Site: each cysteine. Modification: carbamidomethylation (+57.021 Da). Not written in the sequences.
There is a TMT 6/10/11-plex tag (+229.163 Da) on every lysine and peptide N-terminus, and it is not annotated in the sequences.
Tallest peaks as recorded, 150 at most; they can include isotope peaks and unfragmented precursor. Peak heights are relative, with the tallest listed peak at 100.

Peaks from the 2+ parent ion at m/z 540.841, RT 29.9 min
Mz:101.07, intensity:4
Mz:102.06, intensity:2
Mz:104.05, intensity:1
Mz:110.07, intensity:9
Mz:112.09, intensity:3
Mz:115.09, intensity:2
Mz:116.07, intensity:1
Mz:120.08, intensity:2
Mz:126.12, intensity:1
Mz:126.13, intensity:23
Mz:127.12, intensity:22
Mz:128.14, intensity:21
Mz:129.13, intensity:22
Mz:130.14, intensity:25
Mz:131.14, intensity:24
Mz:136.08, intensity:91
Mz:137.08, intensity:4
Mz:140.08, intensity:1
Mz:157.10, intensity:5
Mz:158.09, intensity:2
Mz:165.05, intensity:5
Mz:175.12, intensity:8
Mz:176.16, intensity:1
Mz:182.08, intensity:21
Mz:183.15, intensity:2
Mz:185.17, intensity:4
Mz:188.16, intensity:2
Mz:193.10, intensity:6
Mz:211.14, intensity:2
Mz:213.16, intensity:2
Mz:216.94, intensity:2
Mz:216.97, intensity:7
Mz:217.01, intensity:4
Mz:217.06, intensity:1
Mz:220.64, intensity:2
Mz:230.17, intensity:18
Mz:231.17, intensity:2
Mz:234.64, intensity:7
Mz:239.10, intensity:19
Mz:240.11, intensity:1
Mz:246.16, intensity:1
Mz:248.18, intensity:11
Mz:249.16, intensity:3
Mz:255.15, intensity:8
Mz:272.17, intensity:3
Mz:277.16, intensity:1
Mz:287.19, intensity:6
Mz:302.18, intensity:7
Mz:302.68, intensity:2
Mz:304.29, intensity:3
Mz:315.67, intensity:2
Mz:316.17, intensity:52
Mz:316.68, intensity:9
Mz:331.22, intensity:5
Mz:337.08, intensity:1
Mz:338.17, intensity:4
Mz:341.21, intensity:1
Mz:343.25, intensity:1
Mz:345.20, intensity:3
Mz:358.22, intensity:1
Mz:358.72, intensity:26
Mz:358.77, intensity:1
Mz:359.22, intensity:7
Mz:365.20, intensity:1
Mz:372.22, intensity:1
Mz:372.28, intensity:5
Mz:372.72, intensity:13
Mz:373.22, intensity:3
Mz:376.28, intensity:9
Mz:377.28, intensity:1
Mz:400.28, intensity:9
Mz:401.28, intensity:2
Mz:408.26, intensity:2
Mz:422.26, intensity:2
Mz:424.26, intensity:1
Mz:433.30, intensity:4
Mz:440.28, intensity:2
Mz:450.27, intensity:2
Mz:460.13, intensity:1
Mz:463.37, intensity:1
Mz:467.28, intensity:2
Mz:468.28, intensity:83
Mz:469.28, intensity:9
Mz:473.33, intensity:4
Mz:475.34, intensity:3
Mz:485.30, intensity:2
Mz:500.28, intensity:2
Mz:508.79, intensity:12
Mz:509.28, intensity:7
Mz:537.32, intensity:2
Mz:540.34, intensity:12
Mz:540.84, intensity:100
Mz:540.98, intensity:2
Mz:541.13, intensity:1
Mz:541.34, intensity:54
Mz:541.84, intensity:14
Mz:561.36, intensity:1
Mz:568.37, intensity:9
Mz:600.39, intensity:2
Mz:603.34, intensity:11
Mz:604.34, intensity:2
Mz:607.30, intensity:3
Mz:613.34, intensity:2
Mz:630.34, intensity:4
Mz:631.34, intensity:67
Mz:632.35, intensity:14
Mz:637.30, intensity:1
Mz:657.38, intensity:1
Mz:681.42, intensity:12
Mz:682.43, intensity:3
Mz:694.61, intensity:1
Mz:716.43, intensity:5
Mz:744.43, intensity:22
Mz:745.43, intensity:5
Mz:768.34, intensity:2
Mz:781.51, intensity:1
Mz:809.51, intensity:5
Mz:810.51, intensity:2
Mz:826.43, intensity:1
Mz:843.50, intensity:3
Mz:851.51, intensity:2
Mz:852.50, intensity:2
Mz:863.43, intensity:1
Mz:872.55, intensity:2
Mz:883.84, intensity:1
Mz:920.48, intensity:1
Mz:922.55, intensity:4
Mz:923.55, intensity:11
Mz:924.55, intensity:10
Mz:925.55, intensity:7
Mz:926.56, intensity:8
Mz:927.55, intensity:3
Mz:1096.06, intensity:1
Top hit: GLPAIQPR, probability 0.90
Modified residues: only the fixed ones
Explained intensity: 35%
Cleavages seen: 5 of 7
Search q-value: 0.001
Protein match: Pyridoxal phosphate homeostasis protein (Plpbp, A0ABK0LN13)
Protein positions: 34-41
Taxon: Rattus norvegicus
Precursor neutral mass: 1079.667 Da
Fragment annotation: 540.84: prec^2, 541.34: prec^2 isotope, 130.14: reporter ion, 131.14: reporter ion, 126.13: reporter ion, 129.13: reporter ion, 127.12: reporter ion, 128.14: reporter ion, 230.17: whole tag, 541.84: prec^2 2nd isotope, 681.42: y6, 400.28: b2, 568.37: b4, 255.15: y2-NH3, 175.12: y1, 287.19: b1, 372.28: a2, 809.51: b6, 101.07: Q immonium, 112.09: R-NH3 immonium, 272.17: y2, 401.28: b2 isotope, 810.51: b6 isotope, 231.17: whole tag isotope, 158.09: y1-NH3, 781.51: a6, 341.21: y6^2, 126.12: reporter ion

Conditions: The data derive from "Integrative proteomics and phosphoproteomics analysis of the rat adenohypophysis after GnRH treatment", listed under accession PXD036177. The sample is from Rattus norvegicus. The sample: material: adenohypophysis; multiplexed conditions: negative control and GnRH (gonadorelin) treated. Cleavage enzyme: trypsin. Instrument: Q Exactive HF (fragmentation by HCD).